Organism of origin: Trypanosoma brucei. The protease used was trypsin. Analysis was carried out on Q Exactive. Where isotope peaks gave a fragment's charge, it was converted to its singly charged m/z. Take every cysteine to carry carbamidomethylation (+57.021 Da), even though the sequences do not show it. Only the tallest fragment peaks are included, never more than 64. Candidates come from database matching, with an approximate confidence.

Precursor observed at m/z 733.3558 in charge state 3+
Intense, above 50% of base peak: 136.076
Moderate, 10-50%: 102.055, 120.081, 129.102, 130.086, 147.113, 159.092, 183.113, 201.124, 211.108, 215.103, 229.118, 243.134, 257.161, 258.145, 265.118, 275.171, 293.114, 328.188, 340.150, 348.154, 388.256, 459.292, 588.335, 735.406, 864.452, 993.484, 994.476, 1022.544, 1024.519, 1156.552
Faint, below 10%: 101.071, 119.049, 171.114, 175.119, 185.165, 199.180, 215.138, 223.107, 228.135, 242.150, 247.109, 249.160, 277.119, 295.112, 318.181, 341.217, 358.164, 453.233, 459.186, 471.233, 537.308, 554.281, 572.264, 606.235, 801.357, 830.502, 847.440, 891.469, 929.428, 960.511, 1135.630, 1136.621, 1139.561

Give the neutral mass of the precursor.
The value is 2197.046 Da, the product of (m/z − 1.00728) and 3.

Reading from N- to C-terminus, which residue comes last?
Lysine (K)

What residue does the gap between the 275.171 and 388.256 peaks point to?
The spacing comes out at 113.085. That corresponds to leucine or isoleucine (L/I), residue mass 113.084.

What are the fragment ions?
147.11 y(1) +K; 275.17 y(2) +Q; 388.26 y(3) +I; 459.29 y(4) +A; 588.34 y(5) +E; 735.41 y(6) +F; 864.45 y(7) +E; 993.48 y(8) +E; 1156.55 y(9) +Y; 229.12 b(2) +EV; 358.16 b(3) +E; 801.36 b(7); 929.43 b(8) +Q; 129.10 y(1)-H2O; 130.09 y(1)-NH3; 257.16 y(2)-H2O; 258.15 y(2)-NH3; 211.11 b(2)-H2O; 340.15 b(3)-H2O; 453.23 b(4)-H2O; 554.28 b(5)-H2O; 102.06 a(1); 201.12 a(2); 215.14 int. LT; 242.15 int. QL; 243.13 int. EL; 265.12 int. YE-CO; 277.12 int. EF; 293.11 int. YE; 348.15 int. FEA; 459.19 int. TNDQ; 101.07 Q immonium; 120.08 F immonium; 136.08 Y immonium

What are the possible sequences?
{"EVELTNDQLYEEFEAIQK": "99%"}

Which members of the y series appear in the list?
y1, y2, y3, y4, y5, y6, y7, y8 and y9.